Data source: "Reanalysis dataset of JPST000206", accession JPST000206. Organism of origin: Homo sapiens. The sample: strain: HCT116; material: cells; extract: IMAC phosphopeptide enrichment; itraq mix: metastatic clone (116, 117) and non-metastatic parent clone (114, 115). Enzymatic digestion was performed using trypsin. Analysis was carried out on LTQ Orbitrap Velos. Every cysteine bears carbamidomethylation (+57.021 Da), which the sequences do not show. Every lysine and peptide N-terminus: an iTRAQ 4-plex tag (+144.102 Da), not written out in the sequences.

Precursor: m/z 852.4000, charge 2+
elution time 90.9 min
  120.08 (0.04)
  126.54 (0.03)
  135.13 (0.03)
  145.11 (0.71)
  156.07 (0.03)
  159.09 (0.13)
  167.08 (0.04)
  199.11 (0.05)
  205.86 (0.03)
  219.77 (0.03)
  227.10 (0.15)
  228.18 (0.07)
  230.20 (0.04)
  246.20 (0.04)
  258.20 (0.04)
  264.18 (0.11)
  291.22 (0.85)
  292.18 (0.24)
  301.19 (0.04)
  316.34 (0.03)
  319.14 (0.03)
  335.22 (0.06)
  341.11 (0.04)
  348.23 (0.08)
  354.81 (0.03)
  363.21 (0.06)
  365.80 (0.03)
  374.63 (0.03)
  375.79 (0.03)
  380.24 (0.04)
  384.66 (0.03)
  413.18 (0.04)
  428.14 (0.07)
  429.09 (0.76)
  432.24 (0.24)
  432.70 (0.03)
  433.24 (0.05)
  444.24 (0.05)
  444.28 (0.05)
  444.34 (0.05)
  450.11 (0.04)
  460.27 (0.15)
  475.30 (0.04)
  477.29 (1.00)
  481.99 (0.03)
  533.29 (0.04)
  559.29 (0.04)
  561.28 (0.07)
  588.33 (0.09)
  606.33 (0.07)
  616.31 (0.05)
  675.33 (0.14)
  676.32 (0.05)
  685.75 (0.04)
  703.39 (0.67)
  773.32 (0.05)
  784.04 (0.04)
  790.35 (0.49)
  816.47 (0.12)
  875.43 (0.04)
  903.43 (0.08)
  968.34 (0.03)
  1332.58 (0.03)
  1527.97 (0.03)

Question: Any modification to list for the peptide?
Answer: Yes; phosphorylation on S3.

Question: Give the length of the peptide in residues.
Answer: It contains 11 residues.

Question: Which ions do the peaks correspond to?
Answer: 291.22 y1+; 477.29 y2+; 606.33 y3+; 703.39 y4+; 816.47 y5+; 292.18 b1+; 363.21 b2+; 460.27 y2-NH3+; 588.33 y3-H2O+; 432.24 b3-H3PO4+; 561.28 b4-H3PO4+; 675.33 b5-H3PO4+; 790.35 b6-H3PO4+; 903.43 b7-H3PO4+; 264.18 a1+; 335.22 a2+; 199.11 internal-PE-CO; 227.10 internal-PE; 413.18 internal-PEW; 120.08 F immonium; 159.09 W immonium; 145.11 intact tag; 433.24 b3-H3PO4+ isotope; 676.32 b5-H3PO4+ isotope

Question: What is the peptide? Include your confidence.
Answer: {"FAS(ph)ENDLPEWK": "99%"}

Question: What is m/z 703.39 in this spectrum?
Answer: The ion y4+ gives the peak at m/z 703.39; it corresponds to the last 4 residues (PEWK), charge 1+.

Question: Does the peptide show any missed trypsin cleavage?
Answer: There are none.

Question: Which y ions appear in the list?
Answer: y1, y2, y3, y4 and y5.

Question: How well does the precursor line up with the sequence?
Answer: By calculation the m/z is 852.3996, which means an error of +0.4 ppm.